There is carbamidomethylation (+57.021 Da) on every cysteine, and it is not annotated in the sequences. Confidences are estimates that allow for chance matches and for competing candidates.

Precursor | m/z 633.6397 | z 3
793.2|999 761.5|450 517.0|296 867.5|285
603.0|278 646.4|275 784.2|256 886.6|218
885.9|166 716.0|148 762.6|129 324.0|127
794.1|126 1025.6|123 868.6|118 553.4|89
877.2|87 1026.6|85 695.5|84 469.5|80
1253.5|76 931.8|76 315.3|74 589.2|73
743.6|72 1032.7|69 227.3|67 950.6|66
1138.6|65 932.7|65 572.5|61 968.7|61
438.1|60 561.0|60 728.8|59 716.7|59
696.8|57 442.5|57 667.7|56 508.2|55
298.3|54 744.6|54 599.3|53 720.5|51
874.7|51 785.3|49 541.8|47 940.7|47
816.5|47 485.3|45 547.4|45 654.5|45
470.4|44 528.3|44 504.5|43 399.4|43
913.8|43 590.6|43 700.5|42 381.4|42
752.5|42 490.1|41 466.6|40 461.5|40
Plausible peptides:
- KGEPGPEGDTGLDGQKGEK, probability 0.99
Mods: none
Calculated mass: 1897.9017 Da
Error: -2.4 ppm
Matched intensity: 68%
Bond coverage: 12 of 18
Precursor neutral mass: 1897.897 Da
Order taken from the database: G2-E3, P4-G5, G14-Q15, K16-K19
Fragment annotation: 461.5 -> y4; 646.4 -> y6; 324.0 -> y6^2+; 761.5 -> y7; 381.4 -> y7^2+; 874.7 -> y8; 931.8 -> y9; 466.6 -> y9^2+; 1032.7 -> y10; 517.0 -> y10^2+; 603.0 -> y12^2+; 667.7 -> y13^2+; 716.0 -> y14^2+; 793.2 -> y16^2+; 885.9 -> y18^2+; 469.5 -> b5; 695.5 -> b7; 752.5 -> b8; 867.5 -> b9; 968.7 -> b10; 1025.6 -> b11; 1138.6 -> b12; 743.6 -> y7-18; 298.3 -> b3-17; 784.2 -> b16^2+ or y16-18^2+; 877.2 -> b18^2+ or y18-18^2+; 762.6 -> y7 iso1; 868.6 -> b9 iso1; 1026.6 -> b11 iso1

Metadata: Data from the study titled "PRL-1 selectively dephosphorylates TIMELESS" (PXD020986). The biological source of the sample is Drosophila melanogaster. Experimental condition: strain: S2; material: cells, immunoprecipitated gel band. Enzymatic digestion was performed using trypsin. Note that the data were acquired on LTQ Orbitrap Elite with CID fragmentation. Fragments were measured at unit resolution, so match them within 0.5 m/z.